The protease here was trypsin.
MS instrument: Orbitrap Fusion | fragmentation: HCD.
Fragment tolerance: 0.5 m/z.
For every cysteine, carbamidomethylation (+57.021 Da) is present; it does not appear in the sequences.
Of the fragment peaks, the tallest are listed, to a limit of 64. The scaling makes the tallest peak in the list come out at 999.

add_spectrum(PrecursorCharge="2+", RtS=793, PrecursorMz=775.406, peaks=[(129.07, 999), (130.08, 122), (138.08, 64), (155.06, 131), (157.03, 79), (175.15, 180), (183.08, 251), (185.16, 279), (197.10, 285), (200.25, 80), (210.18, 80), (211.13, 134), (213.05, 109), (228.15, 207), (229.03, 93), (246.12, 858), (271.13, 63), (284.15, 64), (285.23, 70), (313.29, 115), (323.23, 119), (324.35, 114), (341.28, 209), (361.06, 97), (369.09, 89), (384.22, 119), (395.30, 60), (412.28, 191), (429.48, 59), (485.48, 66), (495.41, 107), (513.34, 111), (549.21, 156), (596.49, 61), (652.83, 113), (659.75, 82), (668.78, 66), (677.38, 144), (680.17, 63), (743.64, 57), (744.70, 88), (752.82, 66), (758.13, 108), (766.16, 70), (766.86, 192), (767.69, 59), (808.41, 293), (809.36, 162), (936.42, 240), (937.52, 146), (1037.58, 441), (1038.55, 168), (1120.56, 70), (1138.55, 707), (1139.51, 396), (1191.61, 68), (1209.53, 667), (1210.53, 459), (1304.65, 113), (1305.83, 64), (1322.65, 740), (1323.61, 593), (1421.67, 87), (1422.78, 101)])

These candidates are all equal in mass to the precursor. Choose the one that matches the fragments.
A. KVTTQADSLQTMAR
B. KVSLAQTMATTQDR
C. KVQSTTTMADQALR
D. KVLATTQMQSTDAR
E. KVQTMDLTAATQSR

Pick D, KVLATTQMQSTDAR.

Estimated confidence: confident, 99%
Fragment assignments: 246.12: y2, 1322.65: y12, 1138.55: y10, 1209.53: y11, 1323.61: y12 isotope, 1210.53: y11 isotope, 1037.58: y9, 1139.51: y10 isotope, 808.41: y7, 936.42: y8, 341.28: b3, 228.15: b2, 412.28: b4, 175.15: y1, 1038.55: y9 isotope, 809.36: y7 isotope, 549.21: y5, 937.52: y8 isotope, 677.38: y6, 211.13: b2-NH3, 323.23: b3-H2O, 384.22: a4, 313.29: a3, 1304.65: b12, 652.83: b12++ or y12-H2O++, 513.34: b5, 495.41: b5-H2O, 361.06: y3, 1421.67: y13, 210.18: b2-H2O, 200.25: a2, 157.03: y1-H2O, 1120.56: y10-H2O, 1191.61: y11-H2O, 485.48: a5, 1305.83: b12 isotope, 395.30: b4-NH3